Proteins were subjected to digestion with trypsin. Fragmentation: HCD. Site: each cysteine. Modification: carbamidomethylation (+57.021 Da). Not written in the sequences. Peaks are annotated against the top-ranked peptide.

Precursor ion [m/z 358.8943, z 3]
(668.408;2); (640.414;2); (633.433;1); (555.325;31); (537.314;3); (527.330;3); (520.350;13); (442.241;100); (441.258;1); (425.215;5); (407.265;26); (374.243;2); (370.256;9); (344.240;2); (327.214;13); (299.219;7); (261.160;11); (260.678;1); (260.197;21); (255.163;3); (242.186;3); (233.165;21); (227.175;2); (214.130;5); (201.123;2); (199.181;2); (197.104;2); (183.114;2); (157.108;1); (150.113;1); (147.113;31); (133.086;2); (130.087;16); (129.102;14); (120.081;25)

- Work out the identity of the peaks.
    147.113 y(1) +K
  260.197 y(2) +L
  407.265 y(3) +F
  520.350 y(4) +L
  260.678 y(4)²⁺
  633.433 y(5) +L
  214.130 b(2) +RG
  327.214 b(3) +L
  442.241 b(4) +D
  555.325 b(5) +L
  668.408 b(6) +L
  129.102 y(1)-H2O
  130.087 y(1)-NH3
  242.186 y(2)-H2O
  197.104 b(2)-NH3
  425.215 b(4)-NH3
  537.314 b(5)-H2O
  299.219 a(3)
  527.330 a(5)
  640.414 a(6)
  199.181 LL-CO internal
  227.175 LL internal
  233.165 LF-CO internal
  261.160 LF internal
  374.243 LLF internal
  120.081 F immonium

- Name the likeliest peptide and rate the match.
  RGLDLLFLK [99%]

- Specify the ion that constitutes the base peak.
  That peak, m/z 442.241, is b(4): the first 4 residues (RGLD), charge 1+.

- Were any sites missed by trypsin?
  1, namely after R1.

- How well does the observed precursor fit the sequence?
  Calculated m/z: 358.8938; error: +1.3 ppm.